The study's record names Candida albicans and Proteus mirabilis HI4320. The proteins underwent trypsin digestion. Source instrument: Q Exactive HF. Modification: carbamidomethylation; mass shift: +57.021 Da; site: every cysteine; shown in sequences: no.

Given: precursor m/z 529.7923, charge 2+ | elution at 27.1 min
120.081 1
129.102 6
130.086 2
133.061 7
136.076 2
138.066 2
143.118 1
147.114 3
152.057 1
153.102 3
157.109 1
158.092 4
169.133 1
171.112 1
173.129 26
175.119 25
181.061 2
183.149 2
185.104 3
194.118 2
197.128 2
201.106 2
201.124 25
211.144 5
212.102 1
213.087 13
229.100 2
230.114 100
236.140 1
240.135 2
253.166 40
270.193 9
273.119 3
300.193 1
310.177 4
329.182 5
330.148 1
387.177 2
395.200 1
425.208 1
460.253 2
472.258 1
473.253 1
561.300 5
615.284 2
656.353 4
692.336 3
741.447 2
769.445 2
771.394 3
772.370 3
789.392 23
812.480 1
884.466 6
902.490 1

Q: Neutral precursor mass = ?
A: With 1.00728 as the proton mass, (m/z − 1.00728) × 2 = 1057.570 Da.

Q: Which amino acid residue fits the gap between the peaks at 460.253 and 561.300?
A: With a residue mass of 101.048, threonine (T) matches the gap of 101.047.

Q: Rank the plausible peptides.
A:
- LRPMTGLDR 99%

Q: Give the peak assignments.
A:
157.109,y1-H2O
158.092,y1-NH3
175.119,y1
253.166,b2-NH3
270.193,b2
273.119,y2-NH3
330.148,internal PMT
395.200,y7^2
460.253,y4
473.253,y8^2
561.300,y5
615.284,internal PMTGLD
656.353,b6
692.336,y6
741.447,a7
769.445,b7
772.370,y7-NH3
789.392,y7
884.466,b8

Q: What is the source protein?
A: RNase adapter protein RapZ (rapZ, Q9ZA87, Proteus mirabilis), residues 196 to 204.

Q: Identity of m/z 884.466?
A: The m/z 884.466 peak is b8, meaning the first 8 residues (LRPMTGLD), charge 1+.

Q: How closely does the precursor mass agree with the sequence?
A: theoretical_mz=529.7924; error=-0.2 ppm.

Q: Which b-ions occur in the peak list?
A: b2, b6, b7 and b8.